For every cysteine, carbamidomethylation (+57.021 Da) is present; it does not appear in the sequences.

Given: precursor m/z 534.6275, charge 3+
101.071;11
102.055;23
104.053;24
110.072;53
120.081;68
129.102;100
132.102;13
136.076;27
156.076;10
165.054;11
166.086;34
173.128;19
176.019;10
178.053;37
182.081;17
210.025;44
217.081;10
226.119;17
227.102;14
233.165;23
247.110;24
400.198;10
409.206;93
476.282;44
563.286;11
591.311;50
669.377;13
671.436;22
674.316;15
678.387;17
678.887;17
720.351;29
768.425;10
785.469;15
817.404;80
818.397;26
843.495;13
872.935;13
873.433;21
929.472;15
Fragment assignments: {"y1 +L": 132.10, "y4 +TRS": 476.28, "y5 +D": 591.31, "y6 +E": 720.35, "y7 +P": 817.40, "y7 2+": 409.21, "b7": 785.47, "y7-H2O 2+": 400.20, "E immonium": 102.06, "M immonium": 104.05}
Putative peptide: MKKIVANPEDTRSL
Confidence: probable, 90%
Mods: none
Explained intensity: 35%
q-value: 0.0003
Protein match: Small ribosomal subunit protein uS15m (MRPS15, P82914)
Protein positions: 112-125
Protein's organism: Homo sapiens
Measured neutral mass: 1600.861 Da
Order not shown by the fragments: M1-N7, T11-S13

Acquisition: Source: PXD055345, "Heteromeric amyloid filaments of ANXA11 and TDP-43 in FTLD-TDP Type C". Sample: Homo sapiens. Sample conditions: material: prefrontal cortex, sarkosyl-insoluble filament extract; clinical group: FTLD-TDP type C; extract: sarkosyl-insoluble, chymotrypsin digest; fraction: 2. Proteolytic enzyme: chymotrypsin. MS2 spectra: HCD, acquired on Q Exactive Plus.